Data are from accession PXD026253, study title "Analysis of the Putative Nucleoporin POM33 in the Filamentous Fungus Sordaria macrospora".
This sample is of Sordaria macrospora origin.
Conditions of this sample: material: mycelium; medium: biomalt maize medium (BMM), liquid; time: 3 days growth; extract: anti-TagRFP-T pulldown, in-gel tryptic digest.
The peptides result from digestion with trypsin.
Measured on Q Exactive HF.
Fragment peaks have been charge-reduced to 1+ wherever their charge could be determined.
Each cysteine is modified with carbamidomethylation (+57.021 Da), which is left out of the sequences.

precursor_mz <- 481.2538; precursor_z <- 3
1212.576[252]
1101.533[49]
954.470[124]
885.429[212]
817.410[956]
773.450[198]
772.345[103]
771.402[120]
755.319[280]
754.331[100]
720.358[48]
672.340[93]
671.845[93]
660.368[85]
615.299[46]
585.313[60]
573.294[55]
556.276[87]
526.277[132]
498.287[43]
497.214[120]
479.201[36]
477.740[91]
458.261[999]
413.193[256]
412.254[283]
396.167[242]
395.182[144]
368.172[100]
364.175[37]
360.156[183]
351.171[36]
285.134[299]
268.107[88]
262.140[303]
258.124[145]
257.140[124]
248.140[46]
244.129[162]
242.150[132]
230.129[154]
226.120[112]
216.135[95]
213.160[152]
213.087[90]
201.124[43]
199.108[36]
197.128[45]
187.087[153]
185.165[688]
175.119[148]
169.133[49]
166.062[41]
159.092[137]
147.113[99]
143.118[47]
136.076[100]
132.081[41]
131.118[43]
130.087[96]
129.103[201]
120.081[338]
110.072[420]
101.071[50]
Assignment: VLQFHPFDPVS(fo)K
Confidence in the match: 0.90
Not ruled out: none
Mass error: -0.4 ppm
Cleavages seen: 10 of 11
Protein: Plasma membrane ATPase (SMACR_02399, A0A8S8ZI81)
Taxon: Sordaria macrospora
Peak identities: 458.261 [y(4)], 817.410 [y(7)], 185.165 [a(2)], 110.072 [immonium H], 120.081 [immonium F], 262.140 [y(2)], 285.134 [int FH], 413.193 [int QFH], 1212.576 [y(10)-NH3], 129.103 [y(1)-H2O], 360.156 [int PFD], 244.129 [y(2)-H2O], 213.160 [b(2)], 242.150 [int LQ], 526.277 [int LQFH], 954.470 [y(8)], 257.140 [int FH-CO], 497.214 [int HPFD], 147.113 [y(1)], 130.087 [y(1)-NH3], 671.845 [y(11)²⁺], 672.340 [y(11)²⁺ iso1], 477.740 [y(8)²⁺], 213.087 [int DP], 556.276 [int PFDPV], 573.294 [y(5)], 101.071 [immonium Q], 1101.533 [y(9)], 169.133 [int PV-CO], 720.358 [y(6)], 615.299 [y(10)²⁺], 197.128 [int PV]